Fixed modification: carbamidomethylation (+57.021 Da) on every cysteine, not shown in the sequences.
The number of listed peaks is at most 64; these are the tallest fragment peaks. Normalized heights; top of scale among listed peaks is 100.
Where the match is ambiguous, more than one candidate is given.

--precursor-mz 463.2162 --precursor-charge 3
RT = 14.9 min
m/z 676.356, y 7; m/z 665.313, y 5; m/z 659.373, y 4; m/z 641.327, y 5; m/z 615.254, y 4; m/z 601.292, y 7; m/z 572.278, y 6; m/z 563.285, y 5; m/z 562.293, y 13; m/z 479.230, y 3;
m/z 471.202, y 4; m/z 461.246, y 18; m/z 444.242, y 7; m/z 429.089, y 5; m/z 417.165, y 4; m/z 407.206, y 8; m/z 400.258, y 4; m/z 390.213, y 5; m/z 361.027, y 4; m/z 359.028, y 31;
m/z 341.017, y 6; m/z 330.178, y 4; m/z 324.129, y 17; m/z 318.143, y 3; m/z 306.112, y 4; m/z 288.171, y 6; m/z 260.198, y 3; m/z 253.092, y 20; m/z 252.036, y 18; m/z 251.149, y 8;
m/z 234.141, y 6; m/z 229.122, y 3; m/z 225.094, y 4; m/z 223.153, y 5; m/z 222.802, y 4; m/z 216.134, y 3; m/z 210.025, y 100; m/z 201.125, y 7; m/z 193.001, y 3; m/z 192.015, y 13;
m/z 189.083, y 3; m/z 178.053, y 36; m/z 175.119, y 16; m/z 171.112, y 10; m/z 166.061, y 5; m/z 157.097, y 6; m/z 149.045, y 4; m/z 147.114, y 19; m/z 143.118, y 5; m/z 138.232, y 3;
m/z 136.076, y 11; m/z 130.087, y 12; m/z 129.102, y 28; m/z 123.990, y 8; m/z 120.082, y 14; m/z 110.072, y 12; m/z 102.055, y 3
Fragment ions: 175.12 [y1 +R] | 390.21 [y3 +TN] | 461.25 [y4 +A] | 562.29 [y5 +T] | 330.18 [y6++ +P] | 253.09 [b2 +DH] | 324.13 [b3 +A] | 471.20 [b4 +F] | 615.25 [b6 +SG] | 641.33 [y6-H2O] | 225.09 [a2] | 110.07 [Imm-H] | 120.08 [Imm-F]
Putative IDs:
* DHAFSGNPTATNR [secure, 99%]
Mods: none
Explained intensity: 23%
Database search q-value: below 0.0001
Source protein: Alpha-galactosidase (aga, A0A0H2ZLX3)
Species: Streptococcus pneumoniae
Order not shown by the fragments: D1-H2, S5-G6, T11-N12

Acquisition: The study covers Streptococcus pneumoniae TIGR4 and Streptococcus pneumoniae D39. Proteins were proteolysed with trypsin. The data come from Q Exactive HF.